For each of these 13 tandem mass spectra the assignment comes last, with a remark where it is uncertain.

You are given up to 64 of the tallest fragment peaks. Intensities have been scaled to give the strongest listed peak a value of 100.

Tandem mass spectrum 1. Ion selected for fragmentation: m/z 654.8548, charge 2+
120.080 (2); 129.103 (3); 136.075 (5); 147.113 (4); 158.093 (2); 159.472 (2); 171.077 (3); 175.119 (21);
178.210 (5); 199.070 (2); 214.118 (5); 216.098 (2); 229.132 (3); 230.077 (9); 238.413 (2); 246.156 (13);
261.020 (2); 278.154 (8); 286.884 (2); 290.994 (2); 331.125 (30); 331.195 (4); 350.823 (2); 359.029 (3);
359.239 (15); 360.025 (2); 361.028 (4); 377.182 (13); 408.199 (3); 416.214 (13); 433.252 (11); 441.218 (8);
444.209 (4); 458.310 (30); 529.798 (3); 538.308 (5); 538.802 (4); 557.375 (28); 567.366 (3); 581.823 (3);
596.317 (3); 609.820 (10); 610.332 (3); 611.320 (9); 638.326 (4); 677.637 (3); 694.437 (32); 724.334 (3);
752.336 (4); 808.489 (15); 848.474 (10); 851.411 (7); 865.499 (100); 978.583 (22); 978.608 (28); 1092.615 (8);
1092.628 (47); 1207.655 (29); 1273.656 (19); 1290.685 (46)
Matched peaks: 175.119 (y1 +R), 246.156 (y2 +A), 359.239 (y3 +I), 458.310 (y4 +V), 557.375 (y5 +V), 694.437 (y6 +H), 808.489 (y7 +N), 865.499 (y8 +G), 433.252 (y8++), 978.583 (y9 +L), 1092.628 (y10 +N), 1207.655 (y11 +N(deam)), 331.125 (b3 +TN(deam)N), 444.209 (b4 +L), 752.336 (b7 +GNH), 851.411 (b8 +V), 158.093 (y1-NH3), 229.132 (y2-NH3), 848.474 (y8-NH3), 538.308 (y10-NH3++), 199.070 (b2-H2O), 416.214 (a4), 724.334 (a7), 230.077 (internal-N(deam)N), 408.199 (internal-GNHV)
Best match: TN(deam)NLGNHVVIAR (medium, 80%); alternatively TNN(deam)LGNHVVIAR (very low, 20%)
Positional isomers that this scan does not fully resolve.
Measured neutral mass: 1307.695 Da

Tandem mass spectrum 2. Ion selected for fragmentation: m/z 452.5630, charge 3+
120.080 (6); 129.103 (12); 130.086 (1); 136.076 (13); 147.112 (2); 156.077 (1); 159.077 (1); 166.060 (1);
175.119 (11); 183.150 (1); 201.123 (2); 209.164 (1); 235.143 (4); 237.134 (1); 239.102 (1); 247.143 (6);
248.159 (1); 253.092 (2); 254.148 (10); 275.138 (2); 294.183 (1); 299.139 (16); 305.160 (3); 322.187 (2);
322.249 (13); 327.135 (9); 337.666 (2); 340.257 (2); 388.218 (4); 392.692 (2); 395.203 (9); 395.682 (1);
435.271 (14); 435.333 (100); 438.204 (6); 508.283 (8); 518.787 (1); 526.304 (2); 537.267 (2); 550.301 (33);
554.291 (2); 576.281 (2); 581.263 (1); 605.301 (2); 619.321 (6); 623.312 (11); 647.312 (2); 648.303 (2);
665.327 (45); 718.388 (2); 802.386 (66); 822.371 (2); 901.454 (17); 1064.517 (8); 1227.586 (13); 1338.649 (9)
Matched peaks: 175.119 (y1 +R), 322.187 (y2 +F), 435.271 (y3 +I), 550.301 (y4 +D), 665.327 (y5 +N(deam)), 802.386 (y6 +H), 901.454 (y7 +V), 1064.517 (y8 +Y), 1227.586 (y9 +Y), 305.160 (y2-NH3), 647.312 (y5-H2O), 648.303 (y5-NH3), 392.692 (y6-H2O++), 275.138 (b2-NH3), 438.204 (b3-NH3), 537.267 (b4-NH3), 337.666 (b5-NH3++), 237.134 (internal-VH), 253.092 (internal-HN(deam)), 299.139 (internal-YY-CO), 327.135 (internal-YY), 120.080 (imm. F), 136.076 (imm. Y)
Best match: KYYVHN(deam)DIFR (high, 99%)
Measured neutral mass: 1354.667 Da

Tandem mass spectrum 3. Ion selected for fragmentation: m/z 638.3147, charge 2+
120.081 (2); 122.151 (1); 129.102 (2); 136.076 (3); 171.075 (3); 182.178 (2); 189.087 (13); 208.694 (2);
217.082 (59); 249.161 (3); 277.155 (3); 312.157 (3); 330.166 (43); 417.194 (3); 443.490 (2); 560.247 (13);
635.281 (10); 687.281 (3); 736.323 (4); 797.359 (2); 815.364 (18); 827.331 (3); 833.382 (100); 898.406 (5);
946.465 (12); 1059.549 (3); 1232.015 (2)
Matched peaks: 635.281 (y5), 736.323 (y6 +T), 833.382 (y7 +P), 417.194 (y7++), 946.465 (y8 +L), 1059.549 (y9 +L), 217.082 (b2 +SE), 330.166 (b3 +L), 129.102 (y1-H2O), 560.247 (y4-H2O), 815.364 (y7-H2O), 312.157 (b3-H2O), 189.087 (a2)
Best match: SELLPTGW(ox)NDK (medium, 70%); alternatively something unlisted (very low, 30%)
Measured neutral mass: 1274.615 Da

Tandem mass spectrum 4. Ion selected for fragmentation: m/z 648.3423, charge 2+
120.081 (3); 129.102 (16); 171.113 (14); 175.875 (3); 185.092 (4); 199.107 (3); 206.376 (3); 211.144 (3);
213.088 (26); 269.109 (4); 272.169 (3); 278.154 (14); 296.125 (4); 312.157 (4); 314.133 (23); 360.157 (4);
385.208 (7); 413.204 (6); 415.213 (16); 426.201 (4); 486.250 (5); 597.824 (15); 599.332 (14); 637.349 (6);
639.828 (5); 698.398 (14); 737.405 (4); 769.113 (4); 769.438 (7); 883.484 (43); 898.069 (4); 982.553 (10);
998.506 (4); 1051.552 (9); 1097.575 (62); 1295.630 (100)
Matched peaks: 278.154 (y2 +MK), 415.213 (y3 +H), 486.250 (y4 +A), 599.332 (y5 +L), 698.398 (y6 +V), 769.438 (y7 +A), 883.484 (y8 +N), 982.553 (y9 +V), 1097.575 (y10 +D), 597.824 (y11++ +P), 199.107 (b2 +TP), 314.133 (b3 +D), 413.204 (b4 +V), 129.102 (y1-H2O), 296.125 (b3-H2O), 171.113 (a2), 385.208 (a4), 639.828 (prec-NH3++), 185.092 (internal-PD-CO), 213.088 (internal-PD), 269.109 (internal-HM), 312.157 (internal-PDV), 426.201 (internal-PDVN)
Best match: TPDVNAVLAHMK (high, 99%)
Measured neutral mass: 1294.670 Da

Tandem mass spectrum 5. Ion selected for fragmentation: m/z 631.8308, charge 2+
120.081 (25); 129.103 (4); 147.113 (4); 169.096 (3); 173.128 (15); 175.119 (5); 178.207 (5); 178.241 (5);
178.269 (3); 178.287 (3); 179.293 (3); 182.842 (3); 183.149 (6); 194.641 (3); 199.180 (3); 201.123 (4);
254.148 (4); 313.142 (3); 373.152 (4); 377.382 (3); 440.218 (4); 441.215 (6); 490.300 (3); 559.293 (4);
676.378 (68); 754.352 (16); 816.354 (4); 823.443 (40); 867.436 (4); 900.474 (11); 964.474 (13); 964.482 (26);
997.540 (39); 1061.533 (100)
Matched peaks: 147.113 (y1 +K), 754.352 (y6), 867.436 (y7 +L), 964.482 (y8 +P), 1061.533 (y9 +P), 201.123 (b2 +SL), 129.103 (y1-H2O), 997.540 (y9-CH4SO), 490.300 (b5-H2O), 173.128 (a2), 120.081 (imm. F)
Best match: SLPPLFTM(ox)PDK selected as M+1 (fairly high, 95%)
Protein match: Protein maelstrom homolog (LOC113503773, A0A7E5WMT4)
Taxon: Trichoplusia ni
Measured neutral mass: 1261.647 Da (M+1 peak)

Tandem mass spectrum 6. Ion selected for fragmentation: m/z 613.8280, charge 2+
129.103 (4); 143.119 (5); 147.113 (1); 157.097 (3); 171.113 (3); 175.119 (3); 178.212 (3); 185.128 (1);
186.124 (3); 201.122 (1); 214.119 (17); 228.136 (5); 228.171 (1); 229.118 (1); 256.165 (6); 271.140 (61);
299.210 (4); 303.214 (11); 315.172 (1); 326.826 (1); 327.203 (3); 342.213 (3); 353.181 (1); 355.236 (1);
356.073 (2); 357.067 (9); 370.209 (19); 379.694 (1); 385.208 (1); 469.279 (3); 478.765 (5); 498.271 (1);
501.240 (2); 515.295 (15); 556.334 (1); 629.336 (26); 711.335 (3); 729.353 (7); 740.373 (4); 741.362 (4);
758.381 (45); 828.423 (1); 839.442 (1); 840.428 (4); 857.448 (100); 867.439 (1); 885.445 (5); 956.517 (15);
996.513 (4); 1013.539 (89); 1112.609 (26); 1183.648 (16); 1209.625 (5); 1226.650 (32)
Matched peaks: 147.113 (y1 +K), 303.214 (y2 +R), 515.295 (y4 +PD), 629.336 (y5 +N), 315.172 (y5++), 758.381 (y6 +E), 379.694 (y6++), 857.448 (y7 +V), 956.517 (y8 +V), 478.765 (y8++), 1013.539 (y9 +G), 1112.609 (y10 +V), 214.119 (b2 +(carb)-AV), 271.140 (b3 +G), 370.209 (b4 +V), 469.279 (b5 +V), 129.103 (y1-H2O), 498.271 (y4-NH3), 740.373 (y6-H2O), 839.442 (y7-H2O), 840.428 (y7-NH3), 996.513 (y9-NH3), 186.124 (a2), 342.213 (a4), 1226.650 (prec), 157.097 (internal-VG), 201.122 (internal-VE-CO), 229.118 (internal-VE), 256.165 (internal-VGV), 355.236 (internal-VGVV), 385.208 (internal-GVVE)
Best match: (carb)-AVGVVENPDRK (fairly high, 85%); alternatively something unlisted (very low, 15%)
Measured neutral mass: 1225.641 Da

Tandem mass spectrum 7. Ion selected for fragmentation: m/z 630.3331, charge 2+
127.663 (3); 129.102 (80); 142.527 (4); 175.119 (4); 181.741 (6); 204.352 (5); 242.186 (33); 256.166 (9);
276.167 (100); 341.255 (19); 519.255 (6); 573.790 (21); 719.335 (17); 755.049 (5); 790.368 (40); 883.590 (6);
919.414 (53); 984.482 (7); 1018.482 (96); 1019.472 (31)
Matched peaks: 175.119 (y1 +R), 276.167 (y2 +T), 519.255 (y4 +QN(deam)), 719.335 (y6 +AE), 790.368 (y7 +A), 919.414 (y8 +E), 1018.482 (y9 +V), 573.790 (y10++ +K), 242.186 (b2 +LK), 341.255 (b3 +V)
Best match: LKVEAAEQN(deam)TR (high, 98%)
Protein match: Insulin-like growth factor 2 mRNA-binding protein 1 isoform X1 (LOC113494044, A0A7E5VI30)
Taxon: Trichoplusia ni
Measured neutral mass: 1258.652 Da

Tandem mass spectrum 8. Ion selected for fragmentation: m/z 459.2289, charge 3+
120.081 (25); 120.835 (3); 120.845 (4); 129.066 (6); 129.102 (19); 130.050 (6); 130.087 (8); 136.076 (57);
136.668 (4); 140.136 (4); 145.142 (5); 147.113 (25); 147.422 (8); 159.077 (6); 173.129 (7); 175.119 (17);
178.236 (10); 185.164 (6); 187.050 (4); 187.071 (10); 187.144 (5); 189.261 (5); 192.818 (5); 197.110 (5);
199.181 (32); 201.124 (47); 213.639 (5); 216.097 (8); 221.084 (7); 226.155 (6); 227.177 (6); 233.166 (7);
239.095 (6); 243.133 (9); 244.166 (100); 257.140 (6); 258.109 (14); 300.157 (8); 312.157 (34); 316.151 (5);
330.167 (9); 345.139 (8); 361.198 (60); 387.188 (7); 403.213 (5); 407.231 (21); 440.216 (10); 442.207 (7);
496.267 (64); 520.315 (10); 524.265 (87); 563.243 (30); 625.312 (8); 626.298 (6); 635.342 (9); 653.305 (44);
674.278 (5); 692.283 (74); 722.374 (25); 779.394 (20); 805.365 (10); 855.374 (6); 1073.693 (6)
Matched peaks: 147.113 (y1 +K), 244.166 (y2 +P), 407.231 (y3 +Y), 520.315 (y4 +L), 635.342 (y5 +D), 722.374 (y6 +S), 361.198 (b3 +RFG), 524.265 (b4 +Y), 653.305 (b5 +E), 855.374 (b7 +SD), 129.102 (y1-H2O), 130.087 (y1-NH3), 226.155 (y2-H2O), 496.267 (a4), 625.312 (a5), 316.151 (internal-SDL), 120.081 (imm. F), 136.076 (imm. Y)
Best match: RFGYESDLYPK selected as M+1 (high, 99%)
Measured neutral mass: 1374.665 Da (M+1 peak)

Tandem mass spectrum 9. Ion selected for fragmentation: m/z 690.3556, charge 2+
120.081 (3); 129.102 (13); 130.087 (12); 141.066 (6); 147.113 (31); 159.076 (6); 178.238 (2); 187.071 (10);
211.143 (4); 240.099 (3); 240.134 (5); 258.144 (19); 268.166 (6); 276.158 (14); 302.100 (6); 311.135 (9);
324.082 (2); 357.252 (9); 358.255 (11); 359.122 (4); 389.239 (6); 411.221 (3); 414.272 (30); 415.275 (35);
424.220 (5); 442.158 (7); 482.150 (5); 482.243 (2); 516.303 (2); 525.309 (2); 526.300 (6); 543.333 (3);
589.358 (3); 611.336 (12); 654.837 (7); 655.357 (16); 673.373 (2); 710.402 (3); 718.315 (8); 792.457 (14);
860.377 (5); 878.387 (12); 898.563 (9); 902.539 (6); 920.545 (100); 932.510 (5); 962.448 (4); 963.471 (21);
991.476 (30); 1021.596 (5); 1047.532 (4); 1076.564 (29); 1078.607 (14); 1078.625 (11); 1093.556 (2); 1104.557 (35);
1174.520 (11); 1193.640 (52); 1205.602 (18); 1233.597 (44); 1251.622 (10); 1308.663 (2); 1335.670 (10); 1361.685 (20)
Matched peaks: nothing assigned
Best match: unidentified
Measured neutral mass: 1378.697 Da

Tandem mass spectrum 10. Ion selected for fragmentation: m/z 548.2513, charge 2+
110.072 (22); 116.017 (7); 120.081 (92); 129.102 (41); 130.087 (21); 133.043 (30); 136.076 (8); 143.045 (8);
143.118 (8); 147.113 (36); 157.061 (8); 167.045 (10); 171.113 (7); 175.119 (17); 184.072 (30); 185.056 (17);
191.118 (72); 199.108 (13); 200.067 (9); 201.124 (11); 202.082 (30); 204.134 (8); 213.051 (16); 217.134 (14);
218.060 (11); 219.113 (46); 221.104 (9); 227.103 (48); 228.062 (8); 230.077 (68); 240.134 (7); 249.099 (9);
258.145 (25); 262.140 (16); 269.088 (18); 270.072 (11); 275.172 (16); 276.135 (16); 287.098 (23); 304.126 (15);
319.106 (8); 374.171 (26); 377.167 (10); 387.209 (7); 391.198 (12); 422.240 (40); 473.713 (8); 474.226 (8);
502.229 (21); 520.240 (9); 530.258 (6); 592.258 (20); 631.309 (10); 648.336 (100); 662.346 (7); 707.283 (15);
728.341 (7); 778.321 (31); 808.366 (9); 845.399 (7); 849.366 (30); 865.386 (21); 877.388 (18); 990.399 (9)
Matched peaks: 147.113 (y1 +K), 262.140 (y2 +D), 377.167 (y3 +D), 592.258 (y5 +SQ), 707.283 (y6 +D), 778.321 (y7 +A), 877.388 (y8 +V), 219.113 (b2 +AF), 129.102 (y1-H2O), 130.087 (y1-NH3), 191.118 (a2), 120.081 (imm. F)
Best match: AFVADSQDDK (high, 99%)
Measured neutral mass: 1094.488 Da

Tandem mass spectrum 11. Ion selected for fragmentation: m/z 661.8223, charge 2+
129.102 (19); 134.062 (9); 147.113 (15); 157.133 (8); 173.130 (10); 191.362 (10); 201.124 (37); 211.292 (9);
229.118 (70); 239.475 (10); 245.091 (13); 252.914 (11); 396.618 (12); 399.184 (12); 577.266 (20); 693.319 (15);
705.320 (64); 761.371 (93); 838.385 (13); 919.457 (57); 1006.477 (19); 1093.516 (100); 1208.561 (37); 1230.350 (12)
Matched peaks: 147.113 (y1 +K), 577.266 (y4 +DWE), 705.320 (y5 +Q), 919.457 (y7 +TI), 1006.477 (y8 +S), 1093.516 (y9 +S), 1208.561 (y10 +D), 229.118 (b2 +LD), 129.102 (y1-H2O), 201.124 (a2)
Best match: LDSSTIQDWEK selected as M+1 (fairly high, 90%)
Protein match: Uncharacterized protein LOC113505437 isoform X1 (LOC113505437, A0A7E5WUS5)
Taxon: Trichoplusia ni
Measured neutral mass: 1321.630 Da (M+1 peak)

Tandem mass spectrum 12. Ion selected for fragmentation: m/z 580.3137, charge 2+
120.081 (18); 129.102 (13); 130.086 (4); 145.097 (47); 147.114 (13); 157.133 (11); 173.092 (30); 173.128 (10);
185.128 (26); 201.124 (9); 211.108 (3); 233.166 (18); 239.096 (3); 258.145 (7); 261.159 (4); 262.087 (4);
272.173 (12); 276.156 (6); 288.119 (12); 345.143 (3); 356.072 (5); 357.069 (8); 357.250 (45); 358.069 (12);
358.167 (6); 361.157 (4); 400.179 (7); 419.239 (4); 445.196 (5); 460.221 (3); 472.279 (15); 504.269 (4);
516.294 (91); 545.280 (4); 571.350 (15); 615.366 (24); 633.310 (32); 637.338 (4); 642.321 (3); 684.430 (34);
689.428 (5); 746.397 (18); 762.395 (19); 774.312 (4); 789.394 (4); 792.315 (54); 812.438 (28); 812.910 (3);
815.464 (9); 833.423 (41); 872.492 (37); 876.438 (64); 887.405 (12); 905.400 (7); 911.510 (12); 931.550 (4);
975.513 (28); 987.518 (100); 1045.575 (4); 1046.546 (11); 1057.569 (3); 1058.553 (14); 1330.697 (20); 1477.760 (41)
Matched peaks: 147.114 (y1 +K), 357.250 (y3 +PL), 472.279 (y4 +D), 571.350 (y5 +V), 684.430 (y6 +L), 815.464 (y7 +M), 872.492 (y8 +G), 987.518 (y9 +N(deam)), 1058.553 (y10 +A), 173.092 (b2 +TA), 288.119 (b3 +N(deam)), 345.143 (b4 +G), 129.102 (y1-H2O), 130.086 (y1-NH3), 145.097 (a2)
Best match: TAN(deam)GMLVDPLK (fairly high, 90%)
Protein match: Dedicator of cytokinesis protein 1 isoform X1 (LOC113495489, A0A7E5VP45)
Taxon: Trichoplusia ni
Measured neutral mass: 1158.613 Da

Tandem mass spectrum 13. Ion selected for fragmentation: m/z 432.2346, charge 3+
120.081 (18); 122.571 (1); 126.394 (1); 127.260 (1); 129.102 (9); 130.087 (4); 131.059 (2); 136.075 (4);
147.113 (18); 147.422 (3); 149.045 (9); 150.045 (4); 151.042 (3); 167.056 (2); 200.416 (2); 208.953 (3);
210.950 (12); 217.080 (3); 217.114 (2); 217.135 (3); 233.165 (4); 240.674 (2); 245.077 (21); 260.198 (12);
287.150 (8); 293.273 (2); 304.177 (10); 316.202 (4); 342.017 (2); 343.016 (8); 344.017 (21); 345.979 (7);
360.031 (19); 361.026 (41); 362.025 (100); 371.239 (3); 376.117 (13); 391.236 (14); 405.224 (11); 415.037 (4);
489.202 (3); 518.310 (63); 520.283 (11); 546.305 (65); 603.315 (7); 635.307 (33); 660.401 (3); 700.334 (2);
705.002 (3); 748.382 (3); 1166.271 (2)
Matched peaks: 147.113 (y1 +K), 260.198 (y2 +I), 391.236 (y3 +M), 520.283 (y4 +E), 635.307 (y5 +D), 304.177 (b2 +FR), 217.114 (b3++ +E), 546.305 (b4 +I), 129.102 (y1-H2O), 130.087 (y1-NH3), 287.150 (b2-NH3), 405.224 (a3), 518.310 (a4), 376.117 (internal-DEM), 489.202 (internal-LDEM), 120.081 (imm. F)
Best match: FREILDEMIK selected as M+1 (high, 99%)
Protein match: DnaJ homolog subfamily C member 9 (LOC113500670, A0A7E5W9L2)
Taxon: Trichoplusia ni
Measured neutral mass: 1293.682 Da (M+1 peak)

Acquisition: Species listed for the study: Spodoptera frugiperda and Trichoplusia ni. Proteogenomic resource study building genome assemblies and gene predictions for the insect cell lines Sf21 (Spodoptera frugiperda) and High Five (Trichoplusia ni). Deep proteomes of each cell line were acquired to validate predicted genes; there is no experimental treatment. Protease for the digest: trypsin. Fragment m/z values are singly charged equivalents where a charge could be assigned, and as recorded otherwise.